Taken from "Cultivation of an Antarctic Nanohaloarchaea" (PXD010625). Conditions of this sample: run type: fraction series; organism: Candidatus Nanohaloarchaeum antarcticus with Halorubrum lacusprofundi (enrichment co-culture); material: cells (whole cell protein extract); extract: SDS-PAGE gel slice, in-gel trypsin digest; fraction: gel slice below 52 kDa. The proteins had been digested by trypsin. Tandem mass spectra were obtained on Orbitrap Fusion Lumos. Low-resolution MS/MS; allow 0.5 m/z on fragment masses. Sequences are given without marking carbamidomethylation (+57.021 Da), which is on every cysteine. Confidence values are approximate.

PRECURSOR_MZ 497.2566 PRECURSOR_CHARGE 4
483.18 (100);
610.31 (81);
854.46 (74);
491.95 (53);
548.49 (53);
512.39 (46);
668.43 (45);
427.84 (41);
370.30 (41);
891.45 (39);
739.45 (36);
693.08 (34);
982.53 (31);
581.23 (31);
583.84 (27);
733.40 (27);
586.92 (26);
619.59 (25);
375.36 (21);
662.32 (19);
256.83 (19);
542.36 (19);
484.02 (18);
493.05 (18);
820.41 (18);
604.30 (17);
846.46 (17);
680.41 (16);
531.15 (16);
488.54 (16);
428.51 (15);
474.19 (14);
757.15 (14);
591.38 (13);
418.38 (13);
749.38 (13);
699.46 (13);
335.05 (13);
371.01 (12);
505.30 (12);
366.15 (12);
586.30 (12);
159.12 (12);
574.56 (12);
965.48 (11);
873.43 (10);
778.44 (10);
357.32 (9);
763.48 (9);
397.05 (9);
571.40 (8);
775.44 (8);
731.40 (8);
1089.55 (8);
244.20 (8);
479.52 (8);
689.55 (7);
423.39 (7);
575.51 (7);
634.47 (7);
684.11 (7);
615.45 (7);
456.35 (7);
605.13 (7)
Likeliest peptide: GTADEKFAALQDAGVHTVR (prob. 99%)
Mass error: +0.3 ppm
Intensity explained: 59%
Cleavages seen: 11 of 18
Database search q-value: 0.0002
Precursor neutral mass: 1984.997 Da
Residues the ladder does not order: G1-T2, A3-E5, G14-V15, H16-R19
Annotation:
159.12 → b2
256.83 → y4++
357.32 → y3-H2O
366.15 → y10+++ or b7-H2O++
370.30 → y7++
375.36 → y3 or b7++
427.84 → y8++
474.19 → b5
491.95 → y9++
505.30 → y14+++
512.39 → y4
548.49 → y10++
583.84 → y11++
610.31 → y17+++
615.45 → b12-H2O++
619.59 → y12++
668.43 → y6
684.11 → y13-H2O++
693.08 → y13++
731.40 → b7-H2O
739.45 → y7
749.38 → b7
757.15 → y14++
820.41 → b8
854.46 → y8
873.43 → b9-H2O
891.45 → b9
965.48 → y18++ or y9-NH3
982.53 → y9